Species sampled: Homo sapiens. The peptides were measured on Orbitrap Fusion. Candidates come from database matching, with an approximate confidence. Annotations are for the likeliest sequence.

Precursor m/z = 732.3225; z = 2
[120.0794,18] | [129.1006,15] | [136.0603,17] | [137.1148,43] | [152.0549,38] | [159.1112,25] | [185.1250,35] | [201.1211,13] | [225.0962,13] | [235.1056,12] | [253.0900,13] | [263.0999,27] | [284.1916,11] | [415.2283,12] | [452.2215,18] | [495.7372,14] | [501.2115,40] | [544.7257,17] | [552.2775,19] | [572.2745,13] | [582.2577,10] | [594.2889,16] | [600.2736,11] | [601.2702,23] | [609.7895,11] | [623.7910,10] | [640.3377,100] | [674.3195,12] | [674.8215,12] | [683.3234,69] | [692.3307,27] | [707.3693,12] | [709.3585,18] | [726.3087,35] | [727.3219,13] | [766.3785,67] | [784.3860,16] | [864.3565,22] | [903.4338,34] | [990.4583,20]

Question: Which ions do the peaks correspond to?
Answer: 640.3377 y5 | 683.3234 p-H3PO4²⁺ | 766.3785 y7-H3PO4 | 501.2115 y8²⁺ | 185.1250 y1 | 726.3087 b7-H3PO4 | 903.4338 y8-H3PO4 | 263.0999 b2 | 601.2702 y10²⁺ | 864.3565 y7 | 990.4583 y9-H3PO4 | 552.2775 y10-H3PO4²⁺ | 120.0794 F immonium | 709.3585 y6-H3PO4 | 452.2215 y8-H3PO4²⁺ | 544.7257 y9²⁺ | 495.7372 y9-H3PO4²⁺ | 572.2745 a5 | 201.1211 int LS | 225.0962 int SH | 727.3219 b7-H3PO4 iso1 | 415.2283 y3 | 235.1056 a2 | 284.1916 y2 | 600.2736 b5 | 609.7895 y11-H3PO4²⁺ | 582.2577 b5-H2O

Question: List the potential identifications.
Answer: FDLSHGS[Phospho]PQMVR[Label:13C(6)15N(4)] (confidence 0.99)

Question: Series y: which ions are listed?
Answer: y1, y2, y3, y5, y7, y8, y9 and y10.

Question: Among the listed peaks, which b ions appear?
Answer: b2 and b5.

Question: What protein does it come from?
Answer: Kinase suppressor of Ras 1 (KSR1, Q8IVT5), residues 328 to 339.